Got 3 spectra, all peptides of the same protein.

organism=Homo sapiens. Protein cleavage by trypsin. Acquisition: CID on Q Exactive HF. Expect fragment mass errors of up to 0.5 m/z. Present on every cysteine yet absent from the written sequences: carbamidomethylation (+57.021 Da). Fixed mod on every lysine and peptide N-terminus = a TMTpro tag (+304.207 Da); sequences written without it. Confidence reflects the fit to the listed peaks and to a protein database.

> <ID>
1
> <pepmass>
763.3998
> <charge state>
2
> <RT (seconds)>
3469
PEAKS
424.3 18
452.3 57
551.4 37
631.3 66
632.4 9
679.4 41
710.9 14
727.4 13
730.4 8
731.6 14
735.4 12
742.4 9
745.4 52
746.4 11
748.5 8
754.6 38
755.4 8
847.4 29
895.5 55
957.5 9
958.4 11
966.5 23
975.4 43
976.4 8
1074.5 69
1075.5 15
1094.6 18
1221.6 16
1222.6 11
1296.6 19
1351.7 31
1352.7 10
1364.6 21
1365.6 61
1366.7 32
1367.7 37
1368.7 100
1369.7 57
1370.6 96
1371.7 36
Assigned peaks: 631.3 y5 | 847.4 y7 +SE | 975.4 y8 +Q | 1074.5 y9 +V | 452.3 b1 +F | 551.4 b2 +V | 679.4 b3 +Q | 895.5 b5 +SE | 966.5 b6 +A | 1094.6 b7 +Q | 1351.7 b9 +QE | 742.4 y6-18 | 957.5 y8-18 | 958.4 y8-17 | 748.5 b4-18 | 424.3 a1 | 754.6 p-18^2+ | 632.4 y5 M+1 | 976.4 y8 M+1 | 1075.5 y9 M+1 | 1352.7 b9 M+1
Call: FVQSEAQQER (confident)

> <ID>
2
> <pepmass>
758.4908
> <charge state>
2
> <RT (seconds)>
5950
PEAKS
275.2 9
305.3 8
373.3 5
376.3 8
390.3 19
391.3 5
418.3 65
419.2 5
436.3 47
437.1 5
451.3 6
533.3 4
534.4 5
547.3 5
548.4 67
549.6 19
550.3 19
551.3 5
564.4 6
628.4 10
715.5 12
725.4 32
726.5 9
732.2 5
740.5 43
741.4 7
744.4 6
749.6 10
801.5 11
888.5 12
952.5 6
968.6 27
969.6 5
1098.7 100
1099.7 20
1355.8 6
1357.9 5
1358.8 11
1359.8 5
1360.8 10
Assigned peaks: 451.3 y1 +K | 548.4 y2 +P | 801.5 y5 +GPV | 888.5 y6 +S | 1098.7 y8 +PL | 550.3 y8^2+ | 418.3 b1 +I | 628.4 b3 +PL | 715.5 b4 +S | 968.6 b7 +GPV | 390.3 a1 | 749.6 p-18^2+ | 419.2 b1 M+1 | 549.6 y2 M+1 | 969.6 b7 M+1 | 1099.7 y8 M+1
Call: IPLSGPVPK (confident)

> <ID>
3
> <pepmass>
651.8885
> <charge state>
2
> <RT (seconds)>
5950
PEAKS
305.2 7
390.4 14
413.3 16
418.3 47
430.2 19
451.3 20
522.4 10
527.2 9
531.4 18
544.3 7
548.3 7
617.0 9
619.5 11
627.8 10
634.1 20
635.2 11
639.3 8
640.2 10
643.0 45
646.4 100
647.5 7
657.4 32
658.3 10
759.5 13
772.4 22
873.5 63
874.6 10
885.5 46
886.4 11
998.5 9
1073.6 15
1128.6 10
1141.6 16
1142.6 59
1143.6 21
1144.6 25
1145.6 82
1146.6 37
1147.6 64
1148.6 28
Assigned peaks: 430.2 y4 | 544.3 y5 +N | 657.4 y6 +L | 772.4 y7 +D | 885.5 y8 +L | 418.3 b1 +L | 531.4 b2 +L | 646.4 b3 +D | 759.5 b4 +L | 873.5 b5 +N | 1128.6 b8 +PAS | 413.3 y4-17 | 527.2 y5-17 | 639.3 y6-18 | 390.4 a1 | 643.0 p-18^2+ | 647.5 b3 M+1 | 658.3 y6 M+1 | 874.6 b5 M+1 | 886.4 y8 M+1
Call: LLDLNPASR (confident)

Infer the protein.
Cell division cycle 7-related protein kinase (CDC7, O00311).

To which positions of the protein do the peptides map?
FVQSEAQQER (213-222), IPLSGPVPK (236-244), LLDLNPASR (549-557).

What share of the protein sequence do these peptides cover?
The covered part amounts to 28 of 574 residues (5%).